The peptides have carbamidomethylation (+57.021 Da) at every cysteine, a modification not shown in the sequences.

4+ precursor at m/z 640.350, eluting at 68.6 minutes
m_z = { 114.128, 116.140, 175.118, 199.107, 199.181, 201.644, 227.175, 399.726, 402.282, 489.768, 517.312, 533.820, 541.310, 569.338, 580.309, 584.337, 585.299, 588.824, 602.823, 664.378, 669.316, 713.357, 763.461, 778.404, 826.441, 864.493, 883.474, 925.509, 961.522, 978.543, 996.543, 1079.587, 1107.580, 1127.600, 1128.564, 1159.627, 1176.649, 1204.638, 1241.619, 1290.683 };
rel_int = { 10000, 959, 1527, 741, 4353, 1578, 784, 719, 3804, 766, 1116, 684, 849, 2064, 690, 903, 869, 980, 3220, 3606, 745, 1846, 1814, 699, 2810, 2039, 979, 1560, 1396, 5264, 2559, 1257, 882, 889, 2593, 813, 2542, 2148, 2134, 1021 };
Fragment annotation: {"a1": 114.128, "y8": 978.543, "y3": 402.282, "y5": 664.378, "y10": 1176.649, "b6": 569.338, "y7": 864.493, "y6": 763.461, "y3^2+": 201.644, "y1": 175.118, "y8-NH3": 961.522, "y9": 1079.587, "y4": 517.312, "y11": 1290.683, "y10^2+": 588.824, "y10-NH3": 1159.627, "y8^2+": 489.768, "internal PT": 199.107, "y10-NH3^2+": 580.309, "b10^2+": 533.820}
Candidate: [Dimethyl]-LIGDAAK[Dimethyl]NQVAMNPTNTVFDAK[Dimethyl]R
Posterior probability: 90%
Molecular formula: C112H188N32O34S
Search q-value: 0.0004
From protein: Heat shock cognate 71 kDa protein (Hspa8, P63017)
Precursor neutral mass: 2557.371 Da
Order taken from the database: L1-A6, K7-V10, A11-M12, A21-K22

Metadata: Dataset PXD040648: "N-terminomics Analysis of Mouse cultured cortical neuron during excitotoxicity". Source organism: Mus musculus. Recorded for this sample: strain: C57BL/6; material: primary cortical neurons (embryonic, 7 days in vitro); medium: neurobasal medium with B27; extract: N-terminal peptide enrichment (TAILS); fraction: fraction 2. The enzyme used for digestion was trypsin. Instrument and fragmentation method: LTQ Orbitrap, HCD.